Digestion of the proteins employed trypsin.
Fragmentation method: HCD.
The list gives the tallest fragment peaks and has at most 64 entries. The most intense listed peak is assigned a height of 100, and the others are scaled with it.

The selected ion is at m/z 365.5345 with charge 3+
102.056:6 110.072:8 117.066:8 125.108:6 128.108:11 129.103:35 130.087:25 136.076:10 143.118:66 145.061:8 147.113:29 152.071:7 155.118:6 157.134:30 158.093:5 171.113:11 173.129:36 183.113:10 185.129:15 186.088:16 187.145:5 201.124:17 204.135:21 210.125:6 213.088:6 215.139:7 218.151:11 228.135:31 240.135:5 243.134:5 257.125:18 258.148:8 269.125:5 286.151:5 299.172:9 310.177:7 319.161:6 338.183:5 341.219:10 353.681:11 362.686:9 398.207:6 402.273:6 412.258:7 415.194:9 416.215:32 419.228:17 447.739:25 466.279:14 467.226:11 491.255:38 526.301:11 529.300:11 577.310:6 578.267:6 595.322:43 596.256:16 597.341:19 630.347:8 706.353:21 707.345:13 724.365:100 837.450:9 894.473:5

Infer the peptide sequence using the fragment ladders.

The precursor's neutral mass is 1093.582 Da, given m/z 365.5345 and charge 3+.

y-ion series, C-terminus onward, starting at 19.018 (water plus a proton):
y1 147.113: +128.095 = K
y2 310.177: +163.064 = Y
y3 466.279: +156.102 = R
y4 595.322: +129.043 = E
y5 724.365: +129.043 = E
y6 837.450: +113.085 = L/I
y7 894.473: +57.023 = G
The whole peptide (MH+) lies 200.12 above the last y ion, matching possibly L/I + S, or T + V (order not shown)

With a proton (1.007) as the starting point, the b ladder from the N-terminus reads:
b2 201.124: +200.117 = possibly L/I + S, or T + V (order not shown)
b3 258.148: +57.024 = G

So far the sequence reads <gap 200.117>GLEERYK, with masses in place of the unread parts. Any L could be I.

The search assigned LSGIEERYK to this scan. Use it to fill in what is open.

- LS: calculated 200.116, observed 200.117
Calculated mass 1093.577 Da; observed 1093.582 Da.

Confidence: confident, 99%
Ion assignments: 724.365 [y(5)], 143.118 [internal-GI-28], 595.322 [y(4)], 491.255 [y(8)^2+], 173.129 [a(2)], 129.103 [y(1)-18], 147.113 [y(1)], 447.739 [y(7)^2+], 130.087 [y(1)-17], 706.353 [y(5)-18], 201.124 [b(2)], 419.228 [y(6)^2+], 466.279 [y(3)], 707.345 [y(5)-17], 171.113 [internal-GI], 353.681 [y(5)-18^2+], 136.076 [imm(Y)], 183.113 [b(2)-18], 415.194 [internal-EER], 837.450 [y(6)], 362.686 [y(5)^2+], 258.148 [b(3)], 117.066 [internal-SG-28], 145.061 [internal-SG], 215.139 [internal-IE-28], 310.177 [y(2)], 102.056 [imm(E)], 577.310 [y(4)-18], 240.135 [b(3)-18], 286.151 [internal-ER], 894.473 [y(7)], 243.134 [internal-IE]